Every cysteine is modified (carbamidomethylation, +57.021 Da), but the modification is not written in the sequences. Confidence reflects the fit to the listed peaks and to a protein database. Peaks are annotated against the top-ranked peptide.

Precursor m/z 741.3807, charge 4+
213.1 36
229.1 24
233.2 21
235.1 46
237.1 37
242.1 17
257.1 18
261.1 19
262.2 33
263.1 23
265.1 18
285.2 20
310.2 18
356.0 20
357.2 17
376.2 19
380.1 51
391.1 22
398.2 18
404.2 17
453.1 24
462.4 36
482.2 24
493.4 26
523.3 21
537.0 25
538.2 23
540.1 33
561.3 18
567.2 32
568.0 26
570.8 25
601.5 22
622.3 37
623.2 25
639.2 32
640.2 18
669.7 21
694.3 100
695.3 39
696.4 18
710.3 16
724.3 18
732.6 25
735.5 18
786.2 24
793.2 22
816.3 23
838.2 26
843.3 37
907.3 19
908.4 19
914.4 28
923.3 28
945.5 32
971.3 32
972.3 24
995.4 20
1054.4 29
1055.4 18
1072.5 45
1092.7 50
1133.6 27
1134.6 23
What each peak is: 694.3 = y(6), 793.2 = y(7), 907.3 = y(8), 1054.4 = y(9), 601.5 = y(10)^2, 213.1 = b(2), 710.3 = b(15)^2, 310.2 = y(2) or b(3), 695.3 = y(6) iso1, 1055.4 = y(9) iso1
Putative peptide: VIPDANAAVAQLQAGDINFFNVPATDYK
Confidence: 90%
Could also be: none close
Mods: none
Monoisotopic mass: 2961.4872 Da
Mass error: +2.2 ppm
Intensity explained: 19%
Backbone bonds with an ion: 7 of 27
Taxon: Bacillus subtilis
Residues whose order the peaks leave open: V1-I2, P3-G15, D16-N18, P23-K28

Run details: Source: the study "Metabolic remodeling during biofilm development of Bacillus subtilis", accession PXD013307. Source species: Bacillus subtilis subsp. subtilis NCIB 3610 = ATCC 6051 = DSM 10. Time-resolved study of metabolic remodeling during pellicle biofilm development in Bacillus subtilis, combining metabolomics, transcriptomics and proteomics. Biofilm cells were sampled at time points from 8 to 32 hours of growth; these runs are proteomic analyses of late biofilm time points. The sample: strain: NCIB 3610; material: pellicle biofilm cells; time: 28 h. The proteins underwent trypsin digestion. The peptide ions were fragmented by HCD. Fragment masses are of low resolution, good to about 0.5 m/z.